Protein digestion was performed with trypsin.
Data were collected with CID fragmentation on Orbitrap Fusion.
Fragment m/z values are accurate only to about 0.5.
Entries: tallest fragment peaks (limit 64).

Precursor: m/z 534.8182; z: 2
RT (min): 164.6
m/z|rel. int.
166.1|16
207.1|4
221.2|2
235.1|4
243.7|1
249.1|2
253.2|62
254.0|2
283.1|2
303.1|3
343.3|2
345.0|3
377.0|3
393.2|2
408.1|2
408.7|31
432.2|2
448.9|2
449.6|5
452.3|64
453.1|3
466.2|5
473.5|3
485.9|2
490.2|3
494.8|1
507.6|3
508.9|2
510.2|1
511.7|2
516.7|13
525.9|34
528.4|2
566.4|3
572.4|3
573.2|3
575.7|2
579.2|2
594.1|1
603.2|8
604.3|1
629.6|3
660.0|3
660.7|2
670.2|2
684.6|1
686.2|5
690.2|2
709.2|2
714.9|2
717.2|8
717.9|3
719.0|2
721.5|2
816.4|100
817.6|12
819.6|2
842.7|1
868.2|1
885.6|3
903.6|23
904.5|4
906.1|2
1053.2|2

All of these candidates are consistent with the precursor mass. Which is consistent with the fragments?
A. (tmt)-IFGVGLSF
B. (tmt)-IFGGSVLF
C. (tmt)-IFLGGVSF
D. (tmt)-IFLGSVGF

C
The counts of b and y ions that match are 7 for A, 6 for B, 12 for C and 9 for D.

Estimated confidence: very high
Fragment assignments: 166.1: y1 +F | 253.2: y2 +S | 408.7: y4 +GV | 466.2: y5 +G | 343.3: b1 +(tmt)-I | 490.2: b2 +F | 603.2: b3 +L | 717.2: b5 +GG | 816.4: b6 +V | 903.6: b7 +S | 235.1: y2-H2O | 885.6: b7-H2O | 525.9: precursor-H2O++ | 604.3: b3 13C | 817.6: b6 13C | 904.5: b7 13C